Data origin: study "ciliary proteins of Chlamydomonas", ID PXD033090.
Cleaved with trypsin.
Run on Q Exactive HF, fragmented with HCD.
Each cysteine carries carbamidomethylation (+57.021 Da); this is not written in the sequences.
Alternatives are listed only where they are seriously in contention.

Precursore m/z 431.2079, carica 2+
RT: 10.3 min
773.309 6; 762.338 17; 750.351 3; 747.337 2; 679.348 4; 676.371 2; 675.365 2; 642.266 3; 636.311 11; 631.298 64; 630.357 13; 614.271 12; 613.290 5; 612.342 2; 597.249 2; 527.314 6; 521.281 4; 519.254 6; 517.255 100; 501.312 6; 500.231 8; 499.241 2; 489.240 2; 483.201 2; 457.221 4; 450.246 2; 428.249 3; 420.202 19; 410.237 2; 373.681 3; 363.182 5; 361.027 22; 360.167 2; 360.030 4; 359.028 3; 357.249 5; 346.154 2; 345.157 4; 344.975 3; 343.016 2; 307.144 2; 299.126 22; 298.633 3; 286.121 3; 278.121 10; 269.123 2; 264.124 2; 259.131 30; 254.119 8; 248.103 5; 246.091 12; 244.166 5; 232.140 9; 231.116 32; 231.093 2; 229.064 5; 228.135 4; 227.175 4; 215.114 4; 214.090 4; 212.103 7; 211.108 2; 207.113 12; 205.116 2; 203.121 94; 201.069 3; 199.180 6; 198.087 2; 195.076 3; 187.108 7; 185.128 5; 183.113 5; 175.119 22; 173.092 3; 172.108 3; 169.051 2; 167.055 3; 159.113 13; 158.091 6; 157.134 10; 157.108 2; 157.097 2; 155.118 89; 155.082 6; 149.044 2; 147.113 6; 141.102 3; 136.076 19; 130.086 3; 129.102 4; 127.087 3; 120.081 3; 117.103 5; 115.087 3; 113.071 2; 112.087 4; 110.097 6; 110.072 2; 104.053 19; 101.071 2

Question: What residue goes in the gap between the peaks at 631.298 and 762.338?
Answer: The gap amounts to 131.040; the matching residue is methionine (M) at residue mass 131.040.

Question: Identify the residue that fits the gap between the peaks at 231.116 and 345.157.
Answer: The gap amounts to 114.041; the matching residue is asparagine (N) at residue mass 114.043.

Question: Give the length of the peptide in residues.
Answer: The peptide is 8 residues long.

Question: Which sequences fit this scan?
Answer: VMNPGMGR
Reliability: firm, 99%

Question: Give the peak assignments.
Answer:
ion	m/z
y5+	517.255
a2+	203.121
y6+	631.298
b2+	231.116
y5++	259.131
y1+	175.119
y4+	420.202
M immonium	104.053
y7+	762.338
y6-NH3+	614.271
internal-MN	246.091
y2+	232.140
y5-NH3+	500.231
internal-NP	212.103
internal-PG	155.082
y1-NH3+	158.091
y3+	363.182
b3+	345.157
y2-NH3+	215.114
R-NH3 immonium	112.087
internal-PGM	286.121
internal-PG-CO	127.087
y1-H2O+	157.108
internal-NPG	269.123
y3-NH3+	346.154